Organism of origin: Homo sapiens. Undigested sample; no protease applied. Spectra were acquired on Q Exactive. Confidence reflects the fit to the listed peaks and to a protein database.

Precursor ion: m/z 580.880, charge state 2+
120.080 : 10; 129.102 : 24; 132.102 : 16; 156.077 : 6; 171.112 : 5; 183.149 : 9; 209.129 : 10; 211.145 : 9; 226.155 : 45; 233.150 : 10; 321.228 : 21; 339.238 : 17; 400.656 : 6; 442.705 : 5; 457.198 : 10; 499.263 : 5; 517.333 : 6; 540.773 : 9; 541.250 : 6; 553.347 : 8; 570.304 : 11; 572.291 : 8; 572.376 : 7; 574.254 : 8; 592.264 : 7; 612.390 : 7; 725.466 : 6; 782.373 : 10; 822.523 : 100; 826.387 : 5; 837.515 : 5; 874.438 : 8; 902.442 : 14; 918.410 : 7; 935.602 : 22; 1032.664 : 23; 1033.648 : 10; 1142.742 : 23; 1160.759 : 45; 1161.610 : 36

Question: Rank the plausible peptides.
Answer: KPLPLGVRAPL
Est. probability: 98%

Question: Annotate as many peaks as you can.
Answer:
132.102 → y1
612.390 → y6
725.466 → y7
822.523 → y8
935.602 → y9
1032.664 → y10
226.155 → b2
339.238 → b3
211.145 → y2-H2O
209.129 → b2-NH3
321.228 → b3-H2O
572.376 → p-NH3++
1160.759 → p
171.112 → internal LG